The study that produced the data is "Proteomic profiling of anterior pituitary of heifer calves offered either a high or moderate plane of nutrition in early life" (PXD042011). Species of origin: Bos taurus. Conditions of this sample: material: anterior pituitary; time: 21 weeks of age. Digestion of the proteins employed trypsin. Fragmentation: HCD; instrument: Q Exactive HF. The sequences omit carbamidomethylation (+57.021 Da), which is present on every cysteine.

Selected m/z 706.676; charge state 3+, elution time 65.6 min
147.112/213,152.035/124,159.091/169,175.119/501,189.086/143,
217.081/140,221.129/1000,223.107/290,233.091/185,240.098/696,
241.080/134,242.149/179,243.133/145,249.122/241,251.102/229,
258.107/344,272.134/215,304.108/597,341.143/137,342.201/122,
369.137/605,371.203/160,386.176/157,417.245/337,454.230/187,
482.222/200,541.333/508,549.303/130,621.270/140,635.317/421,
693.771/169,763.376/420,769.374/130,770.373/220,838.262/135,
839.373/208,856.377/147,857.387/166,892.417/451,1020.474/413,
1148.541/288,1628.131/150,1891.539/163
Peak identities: y1 (175.119), y3 (417.245), y5 (635.317), y6 (763.376), y7 (892.417), y8 (1020.474), y9 (1148.541), b2 (258.107), b2-H2O (240.098), b2-NH3 (241.080), b3-H2O (369.137), b4-H2O (482.222), int. LQ (242.149), int. EL (243.133)
Candidate: EQELQQTLQQEQSMLER (almost certain, 99%)
PTMs: none | Theoretical neutral mass: 2117.0059 Da | Backbone bonds with an ion: 8 of 16 | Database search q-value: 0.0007 | Protein: Plectin (PLEC, A0A3Q1MRS3) | Protein positions: 2229-2245